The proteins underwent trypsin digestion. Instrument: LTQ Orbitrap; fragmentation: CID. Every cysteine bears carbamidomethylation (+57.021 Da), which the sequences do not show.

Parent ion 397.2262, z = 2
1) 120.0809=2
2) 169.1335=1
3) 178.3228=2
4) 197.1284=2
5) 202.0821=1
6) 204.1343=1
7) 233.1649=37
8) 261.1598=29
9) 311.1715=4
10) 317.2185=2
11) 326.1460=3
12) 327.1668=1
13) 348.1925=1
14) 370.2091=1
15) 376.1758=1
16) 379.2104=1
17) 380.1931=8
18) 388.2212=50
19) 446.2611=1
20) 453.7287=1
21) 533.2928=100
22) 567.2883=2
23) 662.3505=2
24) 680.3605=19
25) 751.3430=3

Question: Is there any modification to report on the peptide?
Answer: The answer is no.

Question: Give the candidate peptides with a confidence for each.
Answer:
1. IFSEIGK	99%

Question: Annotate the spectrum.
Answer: 120.0809 [immonium F]; 204.1343 [y(2)]; 233.1649 [a(2)]; 261.1598 [b(2)]; 317.2185 [y(3)]; 348.1925 [b(3)]; 388.2212 [prec-18(2+)]; 446.2611 [y(4)]; 533.2928 [y(5)]; 662.3505 [y(6)-18]; 680.3605 [y(6)]

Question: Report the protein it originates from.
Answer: Catalase-like protein (katB, Q9L4S2), residues 80 to 86; number of other genes with the same peptide: 8.

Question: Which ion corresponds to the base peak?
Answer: Identity of m/z 533.2928: y(5) - the last 5 residues (SEIGK), charge 1+.

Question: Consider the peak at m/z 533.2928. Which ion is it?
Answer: The peak at m/z 533.2928 is assigned to y(5), which represents the last 5 residues (SEIGK), charge 1+.